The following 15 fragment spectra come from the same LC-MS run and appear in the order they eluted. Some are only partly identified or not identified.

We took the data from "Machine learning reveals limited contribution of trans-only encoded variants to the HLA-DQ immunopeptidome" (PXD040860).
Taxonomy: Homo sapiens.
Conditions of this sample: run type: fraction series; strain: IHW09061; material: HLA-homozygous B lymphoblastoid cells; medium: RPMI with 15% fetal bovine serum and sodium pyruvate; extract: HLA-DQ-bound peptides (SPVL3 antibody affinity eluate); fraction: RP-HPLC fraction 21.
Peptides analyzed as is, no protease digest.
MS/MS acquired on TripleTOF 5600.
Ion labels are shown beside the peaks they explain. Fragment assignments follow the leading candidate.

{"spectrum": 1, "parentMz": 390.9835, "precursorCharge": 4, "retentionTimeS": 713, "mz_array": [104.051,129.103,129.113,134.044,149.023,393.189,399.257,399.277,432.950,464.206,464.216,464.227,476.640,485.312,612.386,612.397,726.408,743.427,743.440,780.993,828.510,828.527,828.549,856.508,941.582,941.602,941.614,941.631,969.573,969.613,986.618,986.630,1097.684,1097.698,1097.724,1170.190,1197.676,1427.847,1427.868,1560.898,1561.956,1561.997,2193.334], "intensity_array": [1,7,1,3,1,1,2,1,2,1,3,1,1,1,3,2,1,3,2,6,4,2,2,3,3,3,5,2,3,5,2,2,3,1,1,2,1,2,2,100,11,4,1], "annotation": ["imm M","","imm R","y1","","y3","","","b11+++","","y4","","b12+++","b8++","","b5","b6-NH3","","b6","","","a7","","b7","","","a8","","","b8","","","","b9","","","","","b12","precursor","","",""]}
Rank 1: VSRLRMLLKAKMD (prob. 0.90)
Modifications: none
Molecular formula: C67H125N21O17S2
Mass error: +2.9 ppm
Bond coverage: 8 of 12
Order not fixed by the main ion series: V1-R5

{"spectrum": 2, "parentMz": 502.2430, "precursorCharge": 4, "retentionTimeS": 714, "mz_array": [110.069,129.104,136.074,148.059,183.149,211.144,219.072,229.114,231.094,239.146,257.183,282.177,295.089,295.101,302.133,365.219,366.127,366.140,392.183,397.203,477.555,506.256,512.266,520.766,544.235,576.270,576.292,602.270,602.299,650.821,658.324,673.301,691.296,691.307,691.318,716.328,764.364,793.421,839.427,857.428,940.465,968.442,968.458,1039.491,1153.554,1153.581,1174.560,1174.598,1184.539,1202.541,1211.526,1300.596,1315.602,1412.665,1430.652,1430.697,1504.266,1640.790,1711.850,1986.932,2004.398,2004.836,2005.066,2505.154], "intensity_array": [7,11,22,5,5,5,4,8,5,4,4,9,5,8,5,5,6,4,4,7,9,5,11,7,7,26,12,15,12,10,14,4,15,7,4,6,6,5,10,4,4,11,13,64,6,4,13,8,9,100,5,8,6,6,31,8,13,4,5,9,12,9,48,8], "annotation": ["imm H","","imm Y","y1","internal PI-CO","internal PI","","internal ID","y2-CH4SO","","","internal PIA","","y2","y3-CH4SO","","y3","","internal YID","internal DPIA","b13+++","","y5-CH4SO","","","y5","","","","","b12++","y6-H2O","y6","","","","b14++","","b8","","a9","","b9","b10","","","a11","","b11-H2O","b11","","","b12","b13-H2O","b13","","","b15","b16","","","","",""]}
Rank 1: KGSRHGSEEAYIDPIAM[Oxidation]E (prob. 0.99)
Modifications: oxidation on M17
Molecular formula: C84H132N24O31S
Mass error: +10.8 ppm
Bond coverage: 10 of 17
Order not fixed by the main ion series: K1-E8

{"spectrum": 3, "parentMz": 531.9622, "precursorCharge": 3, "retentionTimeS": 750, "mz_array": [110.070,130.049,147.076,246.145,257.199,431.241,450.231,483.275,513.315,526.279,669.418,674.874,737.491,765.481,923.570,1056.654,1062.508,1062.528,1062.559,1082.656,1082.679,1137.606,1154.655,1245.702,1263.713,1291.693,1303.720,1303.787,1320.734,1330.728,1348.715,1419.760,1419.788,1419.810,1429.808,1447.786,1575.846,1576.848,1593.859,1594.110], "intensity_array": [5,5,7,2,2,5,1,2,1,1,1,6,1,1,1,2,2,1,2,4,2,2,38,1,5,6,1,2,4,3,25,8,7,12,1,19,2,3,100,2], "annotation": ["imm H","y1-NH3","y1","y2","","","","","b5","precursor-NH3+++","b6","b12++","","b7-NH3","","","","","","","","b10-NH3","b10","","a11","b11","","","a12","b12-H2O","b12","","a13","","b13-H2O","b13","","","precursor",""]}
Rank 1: SGVIRRLWADHGVQ (prob. 0.90)
Modifications: none
Molecular formula: C70H112N24O19
Mass error: +7.0 ppm
Bond coverage: 6 of 13
Order not fixed by the main ion series: S1-R5, L7-D10

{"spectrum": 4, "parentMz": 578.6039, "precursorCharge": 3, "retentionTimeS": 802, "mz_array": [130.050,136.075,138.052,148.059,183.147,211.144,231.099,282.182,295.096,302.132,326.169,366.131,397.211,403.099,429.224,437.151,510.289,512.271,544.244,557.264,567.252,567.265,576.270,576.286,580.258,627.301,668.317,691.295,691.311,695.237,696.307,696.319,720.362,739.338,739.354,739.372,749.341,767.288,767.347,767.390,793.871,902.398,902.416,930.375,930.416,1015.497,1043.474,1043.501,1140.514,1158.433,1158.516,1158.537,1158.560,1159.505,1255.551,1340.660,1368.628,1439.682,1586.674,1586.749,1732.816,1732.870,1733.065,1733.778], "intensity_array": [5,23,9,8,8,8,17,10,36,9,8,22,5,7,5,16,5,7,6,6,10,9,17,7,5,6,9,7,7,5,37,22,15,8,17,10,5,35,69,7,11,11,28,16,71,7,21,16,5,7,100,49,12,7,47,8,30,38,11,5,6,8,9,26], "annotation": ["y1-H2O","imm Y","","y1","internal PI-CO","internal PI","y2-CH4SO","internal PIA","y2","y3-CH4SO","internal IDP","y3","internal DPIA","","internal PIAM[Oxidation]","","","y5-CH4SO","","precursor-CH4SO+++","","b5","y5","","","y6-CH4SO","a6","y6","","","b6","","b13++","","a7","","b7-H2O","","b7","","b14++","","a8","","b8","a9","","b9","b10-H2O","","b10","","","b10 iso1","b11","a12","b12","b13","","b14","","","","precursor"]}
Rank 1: RHGSEEAYIDPIAM[Oxidation]E (prob. 0.99)
Modifications: oxidation on M14
Molecular formula: C73H112N20O27S
Mass error: +9.9 ppm
Bond coverage: 10 of 14
Order not fixed by the main ion series: R1-E5

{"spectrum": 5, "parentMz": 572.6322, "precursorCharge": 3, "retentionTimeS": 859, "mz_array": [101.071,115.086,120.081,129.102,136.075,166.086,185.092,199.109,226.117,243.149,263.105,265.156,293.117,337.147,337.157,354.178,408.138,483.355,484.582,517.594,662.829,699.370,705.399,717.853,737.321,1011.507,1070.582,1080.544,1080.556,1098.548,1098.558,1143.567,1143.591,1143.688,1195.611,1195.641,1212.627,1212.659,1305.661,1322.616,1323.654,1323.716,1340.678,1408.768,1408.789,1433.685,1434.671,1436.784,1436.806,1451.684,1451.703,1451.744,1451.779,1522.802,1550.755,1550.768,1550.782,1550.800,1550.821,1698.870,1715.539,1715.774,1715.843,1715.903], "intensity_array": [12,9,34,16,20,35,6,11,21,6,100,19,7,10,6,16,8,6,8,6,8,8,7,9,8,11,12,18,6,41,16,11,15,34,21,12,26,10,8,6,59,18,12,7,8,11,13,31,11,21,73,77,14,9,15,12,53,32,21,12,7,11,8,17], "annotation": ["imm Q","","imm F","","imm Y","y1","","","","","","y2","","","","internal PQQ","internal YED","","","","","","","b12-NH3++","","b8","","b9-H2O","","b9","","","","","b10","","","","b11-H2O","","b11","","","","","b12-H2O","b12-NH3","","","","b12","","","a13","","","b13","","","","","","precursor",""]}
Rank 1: KIKAYYEDSPQQVF (prob. 0.90)
Modifications: none
Molecular formula: C80H118N18O24
Mass error: +10.6 ppm
Bond coverage: 6 of 13
Order not fixed by the main ion series: K1-D8

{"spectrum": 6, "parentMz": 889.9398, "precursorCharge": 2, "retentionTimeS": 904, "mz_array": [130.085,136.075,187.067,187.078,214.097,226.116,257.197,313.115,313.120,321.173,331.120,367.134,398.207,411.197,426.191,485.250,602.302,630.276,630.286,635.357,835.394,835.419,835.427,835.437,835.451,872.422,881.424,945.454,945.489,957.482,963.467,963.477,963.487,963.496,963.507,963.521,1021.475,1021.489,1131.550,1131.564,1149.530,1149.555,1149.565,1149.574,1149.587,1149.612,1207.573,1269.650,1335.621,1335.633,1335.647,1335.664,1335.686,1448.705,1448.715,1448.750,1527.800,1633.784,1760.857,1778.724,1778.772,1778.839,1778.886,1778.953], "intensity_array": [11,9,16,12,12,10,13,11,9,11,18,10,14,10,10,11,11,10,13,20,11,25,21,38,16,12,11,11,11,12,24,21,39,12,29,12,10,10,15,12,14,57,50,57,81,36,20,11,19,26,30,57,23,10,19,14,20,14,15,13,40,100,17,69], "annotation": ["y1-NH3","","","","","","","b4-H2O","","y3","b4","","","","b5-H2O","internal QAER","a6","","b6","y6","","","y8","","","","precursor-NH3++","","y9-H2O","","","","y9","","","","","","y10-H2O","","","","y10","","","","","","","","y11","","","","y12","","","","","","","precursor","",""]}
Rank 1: GSGELWWQAERASSSK (prob. 0.90)
Modifications: none
Molecular formula: C77H115N23O26
Mass error: +15.0 ppm
Bond coverage: 7 of 15
Order not fixed by the main ion series: G1-E4, A9-E10, R11-S13, S14-K16

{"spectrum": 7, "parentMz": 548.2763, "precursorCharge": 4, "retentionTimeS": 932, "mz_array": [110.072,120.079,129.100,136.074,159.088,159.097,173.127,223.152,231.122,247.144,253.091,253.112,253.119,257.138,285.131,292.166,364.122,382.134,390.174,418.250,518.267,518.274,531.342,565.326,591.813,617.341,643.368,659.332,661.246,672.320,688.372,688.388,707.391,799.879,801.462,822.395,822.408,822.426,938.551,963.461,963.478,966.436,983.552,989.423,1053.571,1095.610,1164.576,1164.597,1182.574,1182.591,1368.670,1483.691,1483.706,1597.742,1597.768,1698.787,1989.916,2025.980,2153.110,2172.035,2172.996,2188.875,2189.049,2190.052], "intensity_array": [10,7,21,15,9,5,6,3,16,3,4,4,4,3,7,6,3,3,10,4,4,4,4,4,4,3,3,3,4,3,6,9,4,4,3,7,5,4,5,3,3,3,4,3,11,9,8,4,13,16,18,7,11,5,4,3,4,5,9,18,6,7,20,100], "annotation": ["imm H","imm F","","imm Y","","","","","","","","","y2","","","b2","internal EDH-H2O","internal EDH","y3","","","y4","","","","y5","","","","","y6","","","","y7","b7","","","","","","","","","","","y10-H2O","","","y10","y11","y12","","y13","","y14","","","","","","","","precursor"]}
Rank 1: YKSLTNDWEDHLAVKHFS (prob. 0.99)
Modifications: none
Molecular formula: C100H144N26O30
Mass error: +10.0 ppm
Bond coverage: 12 of 17
Order not fixed by the main ion series: Y1-K2, S3-L4, E9-H11, F17-S18

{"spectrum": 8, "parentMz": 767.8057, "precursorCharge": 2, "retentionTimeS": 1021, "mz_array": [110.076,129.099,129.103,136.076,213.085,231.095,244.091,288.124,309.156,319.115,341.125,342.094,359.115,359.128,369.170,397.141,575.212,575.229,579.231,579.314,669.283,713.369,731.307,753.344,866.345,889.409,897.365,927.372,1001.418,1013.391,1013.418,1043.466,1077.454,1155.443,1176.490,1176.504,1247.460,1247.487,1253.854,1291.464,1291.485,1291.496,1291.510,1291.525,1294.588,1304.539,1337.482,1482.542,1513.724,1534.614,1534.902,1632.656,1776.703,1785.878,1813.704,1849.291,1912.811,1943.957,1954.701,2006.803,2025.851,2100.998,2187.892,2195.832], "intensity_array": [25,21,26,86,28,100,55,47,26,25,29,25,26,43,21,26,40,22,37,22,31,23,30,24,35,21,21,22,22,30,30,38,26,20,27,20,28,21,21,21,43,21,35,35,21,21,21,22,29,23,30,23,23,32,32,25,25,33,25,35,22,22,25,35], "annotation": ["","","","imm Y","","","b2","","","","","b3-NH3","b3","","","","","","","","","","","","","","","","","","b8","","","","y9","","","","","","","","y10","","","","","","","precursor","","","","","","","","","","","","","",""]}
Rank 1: QDDYTQYVMDQE (prob. 0.60); alternatively GYDDSEDGGHTLGDP (prob. 0.10)

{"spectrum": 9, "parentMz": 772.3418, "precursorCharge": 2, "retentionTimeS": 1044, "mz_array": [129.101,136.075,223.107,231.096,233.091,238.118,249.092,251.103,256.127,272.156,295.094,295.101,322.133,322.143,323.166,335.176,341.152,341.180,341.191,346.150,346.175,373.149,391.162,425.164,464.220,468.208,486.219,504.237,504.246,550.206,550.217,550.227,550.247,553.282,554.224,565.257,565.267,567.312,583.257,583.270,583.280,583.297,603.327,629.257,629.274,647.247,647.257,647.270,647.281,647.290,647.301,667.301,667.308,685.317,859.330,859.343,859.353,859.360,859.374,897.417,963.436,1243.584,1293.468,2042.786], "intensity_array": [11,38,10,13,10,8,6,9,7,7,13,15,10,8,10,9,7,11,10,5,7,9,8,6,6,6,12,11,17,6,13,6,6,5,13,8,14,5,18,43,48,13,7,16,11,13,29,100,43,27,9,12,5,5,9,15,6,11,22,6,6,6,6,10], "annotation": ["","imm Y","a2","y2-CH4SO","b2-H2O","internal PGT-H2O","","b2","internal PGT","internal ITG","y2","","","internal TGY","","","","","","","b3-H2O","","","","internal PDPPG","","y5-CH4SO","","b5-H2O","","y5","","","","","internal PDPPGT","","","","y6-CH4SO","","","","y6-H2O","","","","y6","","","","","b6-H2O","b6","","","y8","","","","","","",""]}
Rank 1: YSITGYPDPPGTM[Oxidation]E (prob. 0.90)
Modifications: oxidation on M13
Molecular formula: C68H98N14O25S
Mass error: +9.2 ppm
Bond coverage: 5 of 13
Order not fixed by the main ion series: Y1-S2, I3-Y6, P7-D8, P10-T12, M13-E14

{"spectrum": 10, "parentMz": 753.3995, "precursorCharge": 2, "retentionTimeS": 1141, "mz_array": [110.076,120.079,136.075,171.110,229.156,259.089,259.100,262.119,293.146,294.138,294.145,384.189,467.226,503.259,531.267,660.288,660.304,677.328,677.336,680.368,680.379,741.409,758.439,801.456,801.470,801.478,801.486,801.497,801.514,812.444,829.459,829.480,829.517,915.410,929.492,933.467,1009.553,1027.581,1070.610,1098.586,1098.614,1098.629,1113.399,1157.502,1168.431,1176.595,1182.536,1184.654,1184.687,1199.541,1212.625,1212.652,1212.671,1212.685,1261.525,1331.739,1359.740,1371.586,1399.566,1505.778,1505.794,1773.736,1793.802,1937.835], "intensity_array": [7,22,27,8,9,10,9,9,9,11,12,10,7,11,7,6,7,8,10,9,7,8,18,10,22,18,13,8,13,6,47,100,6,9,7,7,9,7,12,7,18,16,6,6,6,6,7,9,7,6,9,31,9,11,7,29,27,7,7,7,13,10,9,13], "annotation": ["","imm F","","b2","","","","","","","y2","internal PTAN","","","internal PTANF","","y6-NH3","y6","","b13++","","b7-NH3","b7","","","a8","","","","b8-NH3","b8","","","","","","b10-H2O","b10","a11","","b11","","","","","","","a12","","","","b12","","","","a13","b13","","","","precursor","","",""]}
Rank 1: AVLRFNGAPTANFQ (prob. 0.99)
Modifications: none
Molecular formula: C68H104N20O19
Mass error: +3.8 ppm
Bond coverage: 7 of 13
Order not fixed by the main ion series: A1-V2, L3-G7, P9-T10

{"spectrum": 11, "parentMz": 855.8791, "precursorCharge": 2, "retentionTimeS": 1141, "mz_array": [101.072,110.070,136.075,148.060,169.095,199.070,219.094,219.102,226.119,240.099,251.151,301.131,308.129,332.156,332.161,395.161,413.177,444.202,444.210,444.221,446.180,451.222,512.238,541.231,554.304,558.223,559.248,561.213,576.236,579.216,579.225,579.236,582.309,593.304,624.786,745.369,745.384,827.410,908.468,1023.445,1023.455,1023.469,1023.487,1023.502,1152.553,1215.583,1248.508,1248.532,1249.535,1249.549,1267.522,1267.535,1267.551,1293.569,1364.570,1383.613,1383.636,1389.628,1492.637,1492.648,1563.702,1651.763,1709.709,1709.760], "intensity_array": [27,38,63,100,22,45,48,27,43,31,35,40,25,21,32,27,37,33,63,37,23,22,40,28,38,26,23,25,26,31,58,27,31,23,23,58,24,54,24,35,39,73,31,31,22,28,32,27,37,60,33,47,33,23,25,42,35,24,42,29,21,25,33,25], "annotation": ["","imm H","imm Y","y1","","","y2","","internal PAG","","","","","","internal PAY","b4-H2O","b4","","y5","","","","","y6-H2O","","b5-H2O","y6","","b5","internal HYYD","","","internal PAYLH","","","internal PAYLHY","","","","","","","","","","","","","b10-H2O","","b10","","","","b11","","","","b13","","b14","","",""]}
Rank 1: EDPAYLHYYDPAGAE (prob. 0.99)
Modifications: none
Molecular formula: C78H103N17O27
Mass error: +13.3 ppm
Bond coverage: 7 of 14
Order not fixed by the main ion series: E1-A4, L6-Y9, A12-G13

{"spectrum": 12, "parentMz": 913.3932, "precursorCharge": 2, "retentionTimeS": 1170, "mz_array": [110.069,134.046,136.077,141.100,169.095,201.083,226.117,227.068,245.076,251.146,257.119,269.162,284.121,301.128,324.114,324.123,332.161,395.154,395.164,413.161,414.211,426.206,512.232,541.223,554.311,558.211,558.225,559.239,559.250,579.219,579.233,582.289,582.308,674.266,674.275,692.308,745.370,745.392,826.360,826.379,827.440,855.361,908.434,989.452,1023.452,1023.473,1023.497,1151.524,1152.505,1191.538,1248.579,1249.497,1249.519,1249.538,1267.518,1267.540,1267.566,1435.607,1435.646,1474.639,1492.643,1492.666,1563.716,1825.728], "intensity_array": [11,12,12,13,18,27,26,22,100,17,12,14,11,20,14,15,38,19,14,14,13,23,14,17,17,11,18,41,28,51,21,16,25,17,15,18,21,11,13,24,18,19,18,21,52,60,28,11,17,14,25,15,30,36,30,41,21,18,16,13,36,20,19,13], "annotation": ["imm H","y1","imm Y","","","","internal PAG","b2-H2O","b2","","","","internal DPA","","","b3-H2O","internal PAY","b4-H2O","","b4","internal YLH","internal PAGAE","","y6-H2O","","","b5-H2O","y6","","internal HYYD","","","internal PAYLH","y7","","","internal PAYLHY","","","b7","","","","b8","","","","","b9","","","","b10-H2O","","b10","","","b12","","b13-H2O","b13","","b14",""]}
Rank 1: EDPAYLHYYDPAGAED (prob. 0.99)
Modifications: none
Molecular formula: C82H108N18O30
Mass error: +13.1 ppm
Bond coverage: 10 of 15
Order not fixed by the main ion series: E1-D2, P3-A4, Y5-H7, P11-A12

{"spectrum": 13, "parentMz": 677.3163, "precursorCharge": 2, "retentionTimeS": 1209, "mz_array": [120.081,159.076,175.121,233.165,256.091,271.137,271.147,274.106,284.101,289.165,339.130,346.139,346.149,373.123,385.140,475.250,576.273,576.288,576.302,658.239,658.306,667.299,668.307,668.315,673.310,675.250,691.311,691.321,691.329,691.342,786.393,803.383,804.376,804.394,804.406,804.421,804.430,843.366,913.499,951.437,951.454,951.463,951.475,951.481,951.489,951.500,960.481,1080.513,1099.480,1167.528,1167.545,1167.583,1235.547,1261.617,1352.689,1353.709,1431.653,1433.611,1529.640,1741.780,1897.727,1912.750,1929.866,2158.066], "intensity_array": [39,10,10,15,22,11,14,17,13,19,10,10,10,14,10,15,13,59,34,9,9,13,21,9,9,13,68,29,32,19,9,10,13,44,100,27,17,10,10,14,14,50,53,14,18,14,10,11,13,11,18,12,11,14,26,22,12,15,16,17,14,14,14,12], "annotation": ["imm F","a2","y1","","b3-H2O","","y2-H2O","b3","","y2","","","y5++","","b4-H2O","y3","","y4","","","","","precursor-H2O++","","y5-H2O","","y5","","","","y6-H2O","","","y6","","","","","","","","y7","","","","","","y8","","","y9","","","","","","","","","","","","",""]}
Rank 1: GESEFLDTWNR (prob. 0.99)
Modifications: none
Molecular formula: C59H84N16O21
Mass error: +13.5 ppm
Bond coverage: 9 of 10
Order not fixed by the main ion series: G1-E2

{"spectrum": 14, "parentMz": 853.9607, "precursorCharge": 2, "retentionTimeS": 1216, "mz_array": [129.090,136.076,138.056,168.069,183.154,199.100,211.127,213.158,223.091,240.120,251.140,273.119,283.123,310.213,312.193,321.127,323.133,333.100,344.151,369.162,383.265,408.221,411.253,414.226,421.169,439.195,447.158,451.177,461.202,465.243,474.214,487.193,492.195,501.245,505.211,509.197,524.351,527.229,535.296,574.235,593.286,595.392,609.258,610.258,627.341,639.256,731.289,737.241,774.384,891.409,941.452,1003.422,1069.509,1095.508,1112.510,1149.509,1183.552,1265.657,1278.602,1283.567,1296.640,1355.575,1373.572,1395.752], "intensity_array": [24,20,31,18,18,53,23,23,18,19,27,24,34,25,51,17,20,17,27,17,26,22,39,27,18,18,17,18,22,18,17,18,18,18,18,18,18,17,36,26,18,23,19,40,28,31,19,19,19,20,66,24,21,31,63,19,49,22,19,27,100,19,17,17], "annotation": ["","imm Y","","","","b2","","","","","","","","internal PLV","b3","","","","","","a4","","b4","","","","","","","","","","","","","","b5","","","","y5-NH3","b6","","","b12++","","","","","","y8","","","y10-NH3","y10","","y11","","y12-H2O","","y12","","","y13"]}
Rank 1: TPLVIAGNPAYRSFSN (prob. 0.90)
Modifications: none
Molecular formula: C77H119N21O23
Mass error: +16.4 ppm
Bond coverage: 7 of 15
Order not fixed by the main ion series: T1-P2, G7-N8, P9-R12, S13-N16

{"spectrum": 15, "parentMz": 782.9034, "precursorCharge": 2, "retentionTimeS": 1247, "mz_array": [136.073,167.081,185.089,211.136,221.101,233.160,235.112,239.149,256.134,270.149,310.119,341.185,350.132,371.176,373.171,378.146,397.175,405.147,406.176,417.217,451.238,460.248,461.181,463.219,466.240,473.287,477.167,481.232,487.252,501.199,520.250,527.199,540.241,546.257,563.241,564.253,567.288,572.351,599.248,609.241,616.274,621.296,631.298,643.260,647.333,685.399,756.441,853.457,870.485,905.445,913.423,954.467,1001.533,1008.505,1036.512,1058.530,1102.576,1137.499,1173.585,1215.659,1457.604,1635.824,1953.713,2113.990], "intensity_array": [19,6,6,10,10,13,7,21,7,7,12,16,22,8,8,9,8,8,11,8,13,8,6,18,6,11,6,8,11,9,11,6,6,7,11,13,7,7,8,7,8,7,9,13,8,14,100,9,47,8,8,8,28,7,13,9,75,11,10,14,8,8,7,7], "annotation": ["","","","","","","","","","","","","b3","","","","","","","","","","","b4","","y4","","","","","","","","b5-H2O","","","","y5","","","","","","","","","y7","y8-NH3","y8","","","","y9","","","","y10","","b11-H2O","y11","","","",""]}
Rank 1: SDFITMNPSVVQRA (prob. 0.99)
Modifications: none
Molecular formula: C67H109N19O22S
Mass error: +13.2 ppm
Bond coverage: 7 of 13
Order not fixed by the main ion series: S1-F3, P8-S9, V11-A14